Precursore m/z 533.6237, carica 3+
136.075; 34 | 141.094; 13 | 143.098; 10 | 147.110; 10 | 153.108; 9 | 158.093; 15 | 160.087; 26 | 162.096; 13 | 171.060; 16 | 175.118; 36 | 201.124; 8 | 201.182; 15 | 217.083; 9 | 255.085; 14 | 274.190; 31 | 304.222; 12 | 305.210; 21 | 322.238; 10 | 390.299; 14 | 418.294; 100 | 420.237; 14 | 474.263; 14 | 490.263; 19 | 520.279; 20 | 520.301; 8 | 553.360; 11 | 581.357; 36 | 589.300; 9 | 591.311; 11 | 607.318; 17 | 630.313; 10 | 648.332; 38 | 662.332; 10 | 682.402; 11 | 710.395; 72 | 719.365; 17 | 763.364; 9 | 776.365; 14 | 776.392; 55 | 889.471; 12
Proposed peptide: [iTRAQ8plex]-LYEIGAGTSEVR
How sure: almost certain
Intensity explained: 67%
Bonds covered: 10 of 11
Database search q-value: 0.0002
Protein's organism: Mus musculus
Measured neutral mass: 1597.849 Da
Residues the ladder does not order: S9-E10
Marked peaks:
b1 418.294
b3 710.395
y8 776.392
y6 648.332
y1 175.118
b2 581.357
Imm-Y 136.075
y2 274.190
tag ion 305.210
y4 490.263
y7 719.365
y1-NH3 158.093
a1 390.299
y9 889.471
a2 553.360
a3 682.402
y5 591.311
y6-H2O 630.313
SE internal 217.083

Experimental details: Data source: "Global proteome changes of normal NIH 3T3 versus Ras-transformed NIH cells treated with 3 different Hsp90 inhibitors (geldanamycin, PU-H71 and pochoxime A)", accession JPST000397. Sample origin: Mus musculus. Cell pellets after 24 h inhibitor or DMSO treatment; tryptic digestion, iTRAQ 8-plex labelling, peptide fractionation, LC-MS/MS on TripleTOF 5600, quantification with ProteinPilot. Recorded for this sample: material: cultured fibroblast cells; time: 24 h treatment; medium: DMEM with 10% fetal bovine serum; mixed in run: normal NIH-3T3 and Ras-transformed NIH-3T3 cells treated with vehicle (DMSO), geldanamycin, PU-H71 or pochoxime A. Digestion was done with trypsin. The experiment used TripleTOF 5600 as its mass spectrometer.